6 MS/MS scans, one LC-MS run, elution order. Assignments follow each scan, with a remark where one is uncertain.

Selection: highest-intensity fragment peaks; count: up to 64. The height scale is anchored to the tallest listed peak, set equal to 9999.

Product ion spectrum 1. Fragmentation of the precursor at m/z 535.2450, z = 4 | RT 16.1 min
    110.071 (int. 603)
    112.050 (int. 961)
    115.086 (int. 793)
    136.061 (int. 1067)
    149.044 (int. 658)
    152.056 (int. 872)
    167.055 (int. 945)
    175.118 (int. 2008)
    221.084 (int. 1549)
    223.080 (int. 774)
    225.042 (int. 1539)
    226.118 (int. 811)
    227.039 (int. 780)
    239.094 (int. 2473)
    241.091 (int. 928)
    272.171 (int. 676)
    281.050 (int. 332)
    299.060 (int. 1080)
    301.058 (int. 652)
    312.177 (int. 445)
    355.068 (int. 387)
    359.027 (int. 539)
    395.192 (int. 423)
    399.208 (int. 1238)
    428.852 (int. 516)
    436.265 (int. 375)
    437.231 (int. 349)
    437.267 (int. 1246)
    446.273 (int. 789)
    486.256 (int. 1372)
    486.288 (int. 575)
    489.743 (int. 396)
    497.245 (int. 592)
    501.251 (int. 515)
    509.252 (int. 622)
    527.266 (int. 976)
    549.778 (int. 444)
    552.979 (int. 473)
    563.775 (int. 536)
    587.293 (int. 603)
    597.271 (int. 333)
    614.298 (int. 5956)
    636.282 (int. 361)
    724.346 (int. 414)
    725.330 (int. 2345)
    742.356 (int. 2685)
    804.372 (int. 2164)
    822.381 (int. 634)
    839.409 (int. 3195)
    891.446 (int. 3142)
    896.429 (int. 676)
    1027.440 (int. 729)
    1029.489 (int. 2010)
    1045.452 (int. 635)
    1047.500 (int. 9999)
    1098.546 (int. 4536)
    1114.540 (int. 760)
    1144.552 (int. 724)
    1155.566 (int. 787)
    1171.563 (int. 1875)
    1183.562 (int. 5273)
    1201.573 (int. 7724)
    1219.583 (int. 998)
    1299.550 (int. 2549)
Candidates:
1. (tmtpro)-GREEDSS(ph)PGPQSQSHR [0.90]
2. (tmtpro)-GREEDS(ph)SPGPQSQSHR [0.10]
Calculated monoisotopic mass: 2136.9510 Da
Bonds covered: 11 of 15
Measured neutral mass: 2136.951 Da
Peak labels (top candidate):
    110.071 (int. 603) "imm. H"
    112.050 (int. 961) "none"
    115.086 (int. 793) "none"
    136.061 (int. 1067) "none"
    149.044 (int. 658) "none"
    152.056 (int. 872) "none"
    167.055 (int. 945) "none"
    175.118 (int. 2008) "y1"
    221.084 (int. 1549) "none"
    223.080 (int. 774) "none"
    225.042 (int. 1539) "none"
    226.118 (int. 811) "int. PQ"
    227.039 (int. 780) "none"
    239.094 (int. 2473) "none"
    241.091 (int. 928) "none"
    272.171 (int. 676) "none"
    281.050 (int. 332) "none"
    299.060 (int. 1080) "none"
    301.058 (int. 652) "none"
    312.177 (int. 445) "y2"
    355.068 (int. 387) "none"
    359.027 (int. 539) "none"
    395.192 (int. 423) "none"
    399.208 (int. 1238) "y3"
    428.852 (int. 516) "none"
    436.265 (int. 375) "none"
    437.231 (int. 349) "none"
    437.267 (int. 1246) "none"
    446.273 (int. 789) "none"
    486.256 (int. 1372) "none"
    486.288 (int. 575) "none"
    489.743 (int. 396) "b6++"
    497.245 (int. 592) "y9++"
    501.251 (int. 515) "none"
    509.252 (int. 622) "y4-H2O"
    527.266 (int. 976) "y4"
    549.778 (int. 444) "none"
    552.979 (int. 473) "none"
    563.775 (int. 536) "none"
    587.293 (int. 603) "none"
    597.271 (int. 333) "y5-NH3"
    614.298 (int. 5956) "y5"
    636.282 (int. 361) "none"
    724.346 (int. 414) "y6-H2O"
    725.330 (int. 2345) "y6-NH3"
    742.356 (int. 2685) "y6"
    804.372 (int. 2164) "none"
    822.381 (int. 634) "y7-NH3"
    839.409 (int. 3195) "y7"
    891.446 (int. 3142) "b5"
    896.429 (int. 676) "y8"
    1027.440 (int. 729) "none"
    1029.489 (int. 2010) "none"
    1045.452 (int. 635) "none"
    1047.500 (int. 9999) "b7-H3PO4"
    1098.546 (int. 4536) "none"
    1114.540 (int. 760) "none"
    1144.552 (int. 724) "b8-H3PO4"
    1155.566 (int. 787) "none"
    1171.563 (int. 1875) "none"
    1183.562 (int. 5273) "none"
    1201.573 (int. 7724) "b9-H3PO4"
    1219.583 (int. 998) "none"
    1299.550 (int. 2549) "b9"

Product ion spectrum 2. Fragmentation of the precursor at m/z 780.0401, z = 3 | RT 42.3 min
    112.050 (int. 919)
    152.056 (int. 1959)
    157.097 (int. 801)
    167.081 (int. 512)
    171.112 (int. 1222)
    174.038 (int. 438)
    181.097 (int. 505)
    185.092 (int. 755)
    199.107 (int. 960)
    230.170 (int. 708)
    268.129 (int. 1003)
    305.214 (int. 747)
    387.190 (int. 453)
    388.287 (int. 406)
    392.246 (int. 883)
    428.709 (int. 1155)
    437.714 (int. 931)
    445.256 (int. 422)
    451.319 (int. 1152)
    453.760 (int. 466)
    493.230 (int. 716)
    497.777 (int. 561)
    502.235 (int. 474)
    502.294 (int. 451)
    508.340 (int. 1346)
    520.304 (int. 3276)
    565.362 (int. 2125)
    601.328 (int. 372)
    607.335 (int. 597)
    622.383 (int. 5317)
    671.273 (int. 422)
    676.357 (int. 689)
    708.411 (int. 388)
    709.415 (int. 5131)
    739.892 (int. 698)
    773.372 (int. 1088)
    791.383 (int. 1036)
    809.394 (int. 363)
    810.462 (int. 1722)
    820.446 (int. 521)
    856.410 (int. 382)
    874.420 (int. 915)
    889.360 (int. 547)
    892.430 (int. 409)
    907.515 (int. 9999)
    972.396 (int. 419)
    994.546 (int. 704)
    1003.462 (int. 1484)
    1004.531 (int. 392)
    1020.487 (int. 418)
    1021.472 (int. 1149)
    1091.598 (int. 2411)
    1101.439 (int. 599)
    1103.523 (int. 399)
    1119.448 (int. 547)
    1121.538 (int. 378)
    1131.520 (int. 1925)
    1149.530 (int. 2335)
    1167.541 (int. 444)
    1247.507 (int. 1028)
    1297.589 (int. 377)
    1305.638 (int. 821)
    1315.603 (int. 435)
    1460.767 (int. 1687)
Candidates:
1. (tmtpro)-SQSS(ph)DTEQPSPTSGGGK(tmtpro) [0.95]
Calculated monoisotopic mass: 2337.0983 Da
Bonds covered: 14 of 16
Organism: Mus musculus
Measured neutral mass: 2337.098 Da
Peak labels:
    112.050 (int. 919) "none"
    152.056 (int. 1959) "none"
    157.097 (int. 801) "int. PS-CO"
    167.081 (int. 512) "int. PS-H2O"
    171.112 (int. 1222) "int. PT-CO"
    174.038 (int. 438) "none"
    181.097 (int. 505) "int. PT-H2O"
    185.092 (int. 755) "int. PS"
    199.107 (int. 960) "int. PT"
    230.170 (int. 708) "none"
    268.129 (int. 1003) "none"
    305.214 (int. 747) "tag ion"
    387.190 (int. 453) "none"
    388.287 (int. 406) "none"
    392.246 (int. 883) "b1"
    428.709 (int. 1155) "none"
    437.714 (int. 931) "none"
    445.256 (int. 422) "y7-H2O++"
    451.319 (int. 1152) "y1"
    453.760 (int. 466) "none"
    493.230 (int. 716) "none"
    497.777 (int. 561) "y8++"
    502.235 (int. 474) "none"
    502.294 (int. 451) "b2-H2O"
    508.340 (int. 1346) "y2"
    520.304 (int. 3276) "b2"
    565.362 (int. 2125) "y3"
    601.328 (int. 372) "y10-H2O++"
    607.335 (int. 597) "b3"
    622.383 (int. 5317) "y4"
    671.273 (int. 422) "none"
    676.357 (int. 689) "b4-H3PO4"
    708.411 (int. 388) "none"
    709.415 (int. 5131) "y5"
    739.892 (int. 698) "none"
    773.372 (int. 1088) "none"
    791.383 (int. 1036) "b5-H3PO4"
    809.394 (int. 363) "none"
    810.462 (int. 1722) "y6"
    820.446 (int. 521) "none"
    856.410 (int. 382) "none"
    874.420 (int. 915) "none"
    889.360 (int. 547) "b5"
    892.430 (int. 409) "b6-H3PO4"
    907.515 (int. 9999) "y7"
    972.396 (int. 419) "b6-H2O"
    994.546 (int. 704) "y8"
    1003.462 (int. 1484) "none"
    1004.531 (int. 392) "none"
    1020.487 (int. 418) "none"
    1021.472 (int. 1149) "b7-H3PO4"
    1091.598 (int. 2411) "y9"
    1101.439 (int. 599) "b7-H2O"
    1103.523 (int. 399) "none"
    1119.448 (int. 547) "b7"
    1121.538 (int. 378) "none"
    1131.520 (int. 1925) "none"
    1149.530 (int. 2335) "b8-H3PO4"
    1167.541 (int. 444) "none"
    1247.507 (int. 1028) "b8"
    1297.589 (int. 377) "none"
    1305.638 (int. 821) "none"
    1315.603 (int. 435) "none"
    1460.767 (int. 1687) "none"

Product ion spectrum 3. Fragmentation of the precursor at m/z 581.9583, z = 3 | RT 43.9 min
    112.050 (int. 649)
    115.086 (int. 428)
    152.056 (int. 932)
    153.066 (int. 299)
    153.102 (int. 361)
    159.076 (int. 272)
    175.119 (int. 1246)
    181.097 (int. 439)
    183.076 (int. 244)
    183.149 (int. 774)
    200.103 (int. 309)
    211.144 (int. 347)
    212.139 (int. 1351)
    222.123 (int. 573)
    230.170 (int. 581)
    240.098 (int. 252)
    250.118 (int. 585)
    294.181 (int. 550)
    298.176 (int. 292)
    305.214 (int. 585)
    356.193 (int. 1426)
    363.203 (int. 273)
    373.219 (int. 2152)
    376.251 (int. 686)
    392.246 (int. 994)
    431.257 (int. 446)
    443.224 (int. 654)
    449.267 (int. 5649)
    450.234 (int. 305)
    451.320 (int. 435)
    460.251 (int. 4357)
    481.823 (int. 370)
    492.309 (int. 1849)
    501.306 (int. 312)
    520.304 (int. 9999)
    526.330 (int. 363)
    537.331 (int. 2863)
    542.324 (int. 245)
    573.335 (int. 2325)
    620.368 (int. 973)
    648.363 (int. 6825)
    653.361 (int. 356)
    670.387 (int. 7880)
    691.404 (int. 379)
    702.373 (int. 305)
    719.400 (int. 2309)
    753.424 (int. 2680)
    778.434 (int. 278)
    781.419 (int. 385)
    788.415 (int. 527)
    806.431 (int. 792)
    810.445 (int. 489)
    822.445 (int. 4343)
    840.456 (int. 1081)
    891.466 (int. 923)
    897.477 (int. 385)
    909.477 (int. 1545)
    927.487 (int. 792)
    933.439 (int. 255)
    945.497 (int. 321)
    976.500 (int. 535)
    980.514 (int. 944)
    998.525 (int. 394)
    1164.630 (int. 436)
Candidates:
1. (tmtpro)-SGAQASST(ph)PLSPTR [0.95]
2. (tmtpro)-SGAQASS(ph)TPLSPTR [0.05]
Calculated monoisotopic mass: 1742.8525 Da
Bonds covered: 11 of 13
Organism: Mus musculus
Measured neutral mass: 1742.853 Da
Peak labels (top candidate):
    112.050 (int. 649) "none"
    115.086 (int. 428) "none"
    152.056 (int. 932) "none"
    153.066 (int. 299) "none"
    153.102 (int. 361) "none"
    159.076 (int. 272) "int. AS"
    175.119 (int. 1246) "y1"
    181.097 (int. 439) "none"
    183.076 (int. 244) "none"
    183.149 (int. 774) "int. PL-CO"
    200.103 (int. 309) "int. AQ"
    211.144 (int. 347) "int. PL"
    212.139 (int. 1351) "none"
    222.123 (int. 573) "none"
    230.170 (int. 581) "none"
    240.098 (int. 252) "none"
    250.118 (int. 585) "none"
    294.181 (int. 550) "none"
    298.176 (int. 292) "int. PLS"
    305.214 (int. 585) "tag ion"
    356.193 (int. 1426) "y3-NH3"
    363.203 (int. 273) "none"
    373.219 (int. 2152) "y3"
    376.251 (int. 686) "none"
    392.246 (int. 994) "b1"
    431.257 (int. 446) "b2-H2O"
    443.224 (int. 654) "y4-NH3"
    449.267 (int. 5649) "b2"
    450.234 (int. 305) "none"
    451.320 (int. 435) "none"
    460.251 (int. 4357) "y4"
    481.823 (int. 370) "none"
    492.309 (int. 1849) "a3"
    501.306 (int. 312) "none"
    520.304 (int. 9999) "b3"
    526.330 (int. 363) "none"
    537.331 (int. 2863) "none"
    542.324 (int. 245) "none"
    573.335 (int. 2325) "y5"
    620.368 (int. 973) "a4"
    648.363 (int. 6825) "b4"
    653.361 (int. 356) "y6-NH3"
    670.387 (int. 7880) "y6"
    691.404 (int. 379) "a5"
    702.373 (int. 305) "b5-NH3"
    719.400 (int. 2309) "b5"
    753.424 (int. 2680) "y7-H3PO4"
    778.434 (int. 278) "a6"
    781.419 (int. 385) "none"
    788.415 (int. 527) "b6-H2O"
    806.431 (int. 792) "b6"
    810.445 (int. 489) "none"
    822.445 (int. 4343) "none"
    840.456 (int. 1081) "y8-H3PO4"
    891.466 (int. 923) "none"
    897.477 (int. 385) "none"
    909.477 (int. 1545) "none"
    927.487 (int. 792) "y9-H3PO4"
    933.439 (int. 255) "none"
    945.497 (int. 321) "none"
    976.500 (int. 535) "b8-H3PO4"
    980.514 (int. 944) "none"
    998.525 (int. 394) "y10-H3PO4"
    1164.630 (int. 436) "none"

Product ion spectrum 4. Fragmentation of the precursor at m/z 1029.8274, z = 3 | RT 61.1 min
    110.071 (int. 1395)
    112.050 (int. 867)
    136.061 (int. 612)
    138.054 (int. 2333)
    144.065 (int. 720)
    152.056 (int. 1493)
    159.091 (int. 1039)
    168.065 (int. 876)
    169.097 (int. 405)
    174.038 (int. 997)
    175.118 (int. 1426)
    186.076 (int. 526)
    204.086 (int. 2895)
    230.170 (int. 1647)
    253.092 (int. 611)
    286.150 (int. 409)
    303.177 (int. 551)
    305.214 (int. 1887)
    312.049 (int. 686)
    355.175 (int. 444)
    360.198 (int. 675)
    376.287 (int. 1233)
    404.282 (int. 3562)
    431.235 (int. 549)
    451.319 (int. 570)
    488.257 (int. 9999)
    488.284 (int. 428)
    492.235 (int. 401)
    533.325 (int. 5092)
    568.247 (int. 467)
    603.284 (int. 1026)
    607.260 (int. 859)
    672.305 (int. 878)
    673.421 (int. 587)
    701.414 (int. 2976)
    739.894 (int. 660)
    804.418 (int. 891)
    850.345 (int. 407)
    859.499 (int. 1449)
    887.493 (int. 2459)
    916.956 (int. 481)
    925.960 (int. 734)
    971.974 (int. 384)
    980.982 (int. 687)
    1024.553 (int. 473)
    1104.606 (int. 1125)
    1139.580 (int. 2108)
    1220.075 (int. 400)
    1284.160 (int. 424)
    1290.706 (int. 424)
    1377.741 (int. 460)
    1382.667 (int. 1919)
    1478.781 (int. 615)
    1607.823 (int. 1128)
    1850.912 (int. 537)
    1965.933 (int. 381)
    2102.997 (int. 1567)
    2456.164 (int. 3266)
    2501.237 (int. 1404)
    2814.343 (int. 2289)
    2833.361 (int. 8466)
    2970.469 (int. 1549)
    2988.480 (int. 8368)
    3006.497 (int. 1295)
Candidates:
1. (tmtpro)-VEPAWHDQDETSSVK(tmtpro)S(ph)DGAGGAR [0.98]
Calculated monoisotopic mass: 3086.4592 Da
Bonds covered: 13 of 22
Organism: Mus musculus
Measured neutral mass: 3086.460 Da
Peak labels:
    110.071 (int. 1395) "imm. H"
    112.050 (int. 867) "none"
    136.061 (int. 612) "none"
    138.054 (int. 2333) "none"
    144.065 (int. 720) "none"
    152.056 (int. 1493) "none"
    159.091 (int. 1039) "imm. W"
    168.065 (int. 876) "none"
    169.097 (int. 405) "int. PA"
    174.038 (int. 997) "none"
    175.118 (int. 1426) "y1"
    186.076 (int. 526) "none"
    204.086 (int. 2895) "none"
    230.170 (int. 1647) "none"
    253.092 (int. 611) "int. HD"
    286.150 (int. 409) "y3-NH3"
    303.177 (int. 551) "y3"
    305.214 (int. 1887) "tag ion"
    312.049 (int. 686) "none"
    355.175 (int. 444) "int. PAW"
    360.198 (int. 675) "y4"
    376.287 (int. 1233) "a1"
    404.282 (int. 3562) "b1"
    431.235 (int. 549) "y5"
    451.319 (int. 570) "none"
    488.257 (int. 9999) "y6"
    488.284 (int. 428) "none"
    492.235 (int. 401) "int. PAWH"
    533.325 (int. 5092) "b2"
    568.247 (int. 467) "none"
    603.284 (int. 1026) "y7"
    607.260 (int. 859) "int. PAWHD"
    672.305 (int. 878) "y8-H3PO4"
    673.421 (int. 587) "a4"
    701.414 (int. 2976) "b4"
    739.894 (int. 660) "y13-H3PO4++"
    804.418 (int. 891) "y14-H3PO4++"
    850.345 (int. 407) "none"
    859.499 (int. 1449) "a5"
    887.493 (int. 2459) "b5"
    916.956 (int. 481) "none"
    925.960 (int. 734) "y16-H3PO4++"
    971.974 (int. 384) "none"
    980.982 (int. 687) "none"
    1024.553 (int. 473) "b6"
    1104.606 (int. 1125) "y9-H3PO4"
    1139.580 (int. 2108) "b7"
    1220.075 (int. 400) "none"
    1284.160 (int. 424) "none"
    1290.706 (int. 424) "y11-H3PO4"
    1377.741 (int. 460) "y12-H3PO4"
    1382.667 (int. 1919) "b9"
    1478.781 (int. 615) "y13-H3PO4"
    1607.823 (int. 1128) "y14-H3PO4"
    1850.912 (int. 537) "y16-H3PO4"
    1965.933 (int. 381) "y17-H3PO4"
    2102.997 (int. 1567) "y18-H3PO4"
    2456.164 (int. 3266) "none"
    2501.237 (int. 1404) "none"
    2814.343 (int. 2289) "none"
    2833.361 (int. 8466) "none"
    2970.469 (int. 1549) "none"
    2988.480 (int. 8368) "none"
    3006.497 (int. 1295) "none"

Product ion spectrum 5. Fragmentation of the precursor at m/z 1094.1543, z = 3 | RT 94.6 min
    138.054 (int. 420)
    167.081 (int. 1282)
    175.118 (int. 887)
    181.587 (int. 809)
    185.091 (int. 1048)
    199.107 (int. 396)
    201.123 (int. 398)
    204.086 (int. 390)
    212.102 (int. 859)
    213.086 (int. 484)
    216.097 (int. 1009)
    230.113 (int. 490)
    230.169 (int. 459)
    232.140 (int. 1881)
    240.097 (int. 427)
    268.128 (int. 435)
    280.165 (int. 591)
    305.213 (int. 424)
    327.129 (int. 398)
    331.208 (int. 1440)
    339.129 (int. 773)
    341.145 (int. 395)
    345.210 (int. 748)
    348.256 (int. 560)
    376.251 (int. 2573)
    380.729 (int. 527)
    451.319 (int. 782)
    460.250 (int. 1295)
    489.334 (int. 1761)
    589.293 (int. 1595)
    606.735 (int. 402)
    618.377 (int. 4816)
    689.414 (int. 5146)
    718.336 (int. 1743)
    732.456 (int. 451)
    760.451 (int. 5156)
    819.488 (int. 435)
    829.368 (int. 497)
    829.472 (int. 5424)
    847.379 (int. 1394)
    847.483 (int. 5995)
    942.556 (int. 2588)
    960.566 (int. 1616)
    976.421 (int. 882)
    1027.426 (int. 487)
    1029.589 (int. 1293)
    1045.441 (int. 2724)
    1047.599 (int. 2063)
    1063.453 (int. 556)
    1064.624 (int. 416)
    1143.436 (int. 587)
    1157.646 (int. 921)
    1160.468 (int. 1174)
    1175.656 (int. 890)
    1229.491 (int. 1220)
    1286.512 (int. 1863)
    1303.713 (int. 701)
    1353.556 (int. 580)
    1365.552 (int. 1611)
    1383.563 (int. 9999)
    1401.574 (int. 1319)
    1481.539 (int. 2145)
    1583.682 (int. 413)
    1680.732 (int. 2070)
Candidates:
1. (tmtpro)-ALEAASLSQQT(ph)PSLPGSDS(ph)EEEEEVGR [0.55]
2. (tmtpro)-ALEAASLSQQTPS(ph)LPGSDS(ph)EEEEEVGR [0.35]
3. (tmtpro)-ALEAASLSQQTPSLPGS(ph)DS(ph)EEEEEVGR [0.05]
Organism: Mus musculus
Measured neutral mass: 3279.441 Da
Peak labels (top candidate):
    138.054 (int. 420) "none"
    167.081 (int. 1282) "int. PS-H2O"
    175.118 (int. 887) "y1"
    181.587 (int. 809) "none"
    185.091 (int. 1048) "int. PS"
    199.107 (int. 396) "none"
    201.123 (int. 398) "int. SL"
    204.086 (int. 390) "none"
    212.102 (int. 859) "int. AAS-H2O"
    213.086 (int. 484) "none"
    216.097 (int. 1009) "int. SQ"
    230.113 (int. 490) "int. AAS"
    230.169 (int. 459) "none"
    232.140 (int. 1881) "y2"
    240.097 (int. 427) "none"
    268.128 (int. 435) "none"
    280.165 (int. 591) "none"
    305.213 (int. 424) "tag ion"
    327.129 (int. 398) "none"
    331.208 (int. 1440) "y3"
    339.129 (int. 773) "none"
    341.145 (int. 395) "none"
    345.210 (int. 748) "none"
    348.256 (int. 560) "a1"
    376.251 (int. 2573) "b1"
    380.729 (int. 527) "none"
    451.319 (int. 782) "none"
    460.250 (int. 1295) "y4"
    489.334 (int. 1761) "b2"
    589.293 (int. 1595) "y5"
    606.735 (int. 402) "none"
    618.377 (int. 4816) "b3"
    689.414 (int. 5146) "b4"
    718.336 (int. 1743) "y6"
    732.456 (int. 451) "a5"
    760.451 (int. 5156) "b5"
    819.488 (int. 435) "a6"
    829.368 (int. 497) "y7-H2O"
    829.472 (int. 5424) "b6-H2O"
    847.379 (int. 1394) "y7"
    847.483 (int. 5995) "b6"
    942.556 (int. 2588) "b7-H2O"
    960.566 (int. 1616) "b7"
    976.421 (int. 882) "y8"
    1027.426 (int. 487) "none"
    1029.589 (int. 1293) "b8-H2O"
    1045.441 (int. 2724) "y9-H3PO4"
    1047.599 (int. 2063) "b8"
    1063.453 (int. 556) "none"
    1064.624 (int. 416) "none"
    1143.436 (int. 587) "none"
    1157.646 (int. 921) "b9-H2O"
    1160.468 (int. 1174) "y10-H3PO4"
    1175.656 (int. 890) "b9"
    1229.491 (int. 1220) "none"
    1286.512 (int. 1863) "none"
    1303.713 (int. 701) "b10"
    1353.556 (int. 580) "none"
    1365.552 (int. 1611) "none"
    1383.563 (int. 9999) "none"
    1401.574 (int. 1319) "y13-H3PO4"
    1481.539 (int. 2145) "y13-H2O"
    1583.682 (int. 413) "none"
    1680.732 (int. 2070) "none"

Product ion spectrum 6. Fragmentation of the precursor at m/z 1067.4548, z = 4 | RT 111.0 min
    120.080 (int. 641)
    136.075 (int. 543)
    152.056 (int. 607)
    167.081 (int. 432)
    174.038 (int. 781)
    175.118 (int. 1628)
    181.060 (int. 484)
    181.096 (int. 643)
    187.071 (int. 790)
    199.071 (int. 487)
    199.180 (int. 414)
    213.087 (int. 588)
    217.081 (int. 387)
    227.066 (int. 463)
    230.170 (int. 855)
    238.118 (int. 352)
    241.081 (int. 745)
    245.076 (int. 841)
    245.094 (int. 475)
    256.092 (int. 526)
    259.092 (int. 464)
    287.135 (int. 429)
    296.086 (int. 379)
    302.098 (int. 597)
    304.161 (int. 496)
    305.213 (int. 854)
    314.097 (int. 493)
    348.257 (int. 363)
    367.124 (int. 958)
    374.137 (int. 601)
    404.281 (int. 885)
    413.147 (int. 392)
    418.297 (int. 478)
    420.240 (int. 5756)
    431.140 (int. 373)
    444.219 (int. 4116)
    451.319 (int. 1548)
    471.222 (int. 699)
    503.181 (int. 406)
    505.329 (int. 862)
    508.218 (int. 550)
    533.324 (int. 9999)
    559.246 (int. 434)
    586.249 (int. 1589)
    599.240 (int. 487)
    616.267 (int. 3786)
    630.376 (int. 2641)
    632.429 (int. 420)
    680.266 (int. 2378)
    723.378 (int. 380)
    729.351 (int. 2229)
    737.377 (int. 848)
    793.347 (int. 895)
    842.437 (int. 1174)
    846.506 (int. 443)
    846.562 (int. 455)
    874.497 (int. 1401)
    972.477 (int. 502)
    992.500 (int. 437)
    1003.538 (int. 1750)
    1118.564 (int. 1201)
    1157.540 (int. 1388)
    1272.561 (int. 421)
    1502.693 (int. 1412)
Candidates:
1. (tmtpro)-DLPPFEDES(ph)EGLLGTEGPM(ox)EEEEDGEELIGDGM(ox)ER [0.85]
2. none of these [0.15]
Calculated monoisotopic mass: 4265.7878 Da
Bonds covered: 11 of 34
Organism: Mus musculus
Measured neutral mass: 4265.790 Da
Peak labels:
    120.080 (int. 641) "imm. F"
    136.075 (int. 543) "none"
    152.056 (int. 607) "none"
    167.081 (int. 432) "none"
    174.038 (int. 781) "none"
    175.118 (int. 1628) "y1"
    181.060 (int. 484) "none"
    181.096 (int. 643) "none"
    187.071 (int. 790) "int. EG"
    199.071 (int. 487) "none"
    199.180 (int. 414) "none"
    213.087 (int. 588) "none"
    217.081 (int. 387) "int. ED-CO"
    227.066 (int. 463) "int. ED-H2O"
    230.170 (int. 855) "none"
    238.118 (int. 352) "none"
    241.081 (int. 745) "int. EE-H2O"
    245.076 (int. 841) "int. ED"
    245.094 (int. 475) "int. PM(ox)"
    256.092 (int. 526) "none"
    259.092 (int. 464) "int. EE"
    287.135 (int. 429) "y2-NH3"
    296.086 (int. 379) "none"
    302.098 (int. 597) "int. EDG"
    304.161 (int. 496) "y2"
    305.213 (int. 854) "tag ion"
    314.097 (int. 493) "none"
    348.257 (int. 363) "none"
    367.124 (int. 958) "none"
    374.137 (int. 601) "int. PM(ox)E"
    404.281 (int. 885) "none"
    413.147 (int. 392) "none"
    418.297 (int. 478) "none"
    420.240 (int. 5756) "b1"
    431.140 (int. 373) "int. EEDG"
    444.219 (int. 4116) "y4-CH4SO"
    451.319 (int. 1548) "none"
    471.222 (int. 699) "int. PPFE"
    503.181 (int. 406) "int. PM(ox)EE"
    505.329 (int. 862) "a2"
    508.218 (int. 550) "y4"
    533.324 (int. 9999) "b2"
    559.246 (int. 434) "y5-CH4SO"
    586.249 (int. 1589) "int. PPFED"
    599.240 (int. 487) "none"
    616.267 (int. 3786) "y6-CH4SO"
    630.376 (int. 2641) "b3"
    632.429 (int. 420) "none"
    680.266 (int. 2378) "y6"
    723.378 (int. 380) "none"
    729.351 (int. 2229) "y7-CH4SO"
    737.377 (int. 848) "none"
    793.347 (int. 895) "y7"
    842.437 (int. 1174) "y8-CH4SO"
    846.506 (int. 443) "a5"
    846.562 (int. 455) "none"
    874.497 (int. 1401) "b5"
    972.477 (int. 502) "none"
    992.500 (int. 437) "none"
    1003.538 (int. 1750) "b6"
    1118.564 (int. 1201) "b7"
    1157.540 (int. 1388) "y11-CH4SO"
    1272.561 (int. 421) "y12-CH4SO"
    1502.693 (int. 1412) "b11-H3PO4"

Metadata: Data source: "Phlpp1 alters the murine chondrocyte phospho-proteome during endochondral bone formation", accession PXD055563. Sample species: Mus musculus. Sample details: material: chondrocytes; extract: phosphopeptide enriched (Fe-NTA); fraction: 01. Protease used: trypsin. Instrument | Orbitrap Fusion Lumos.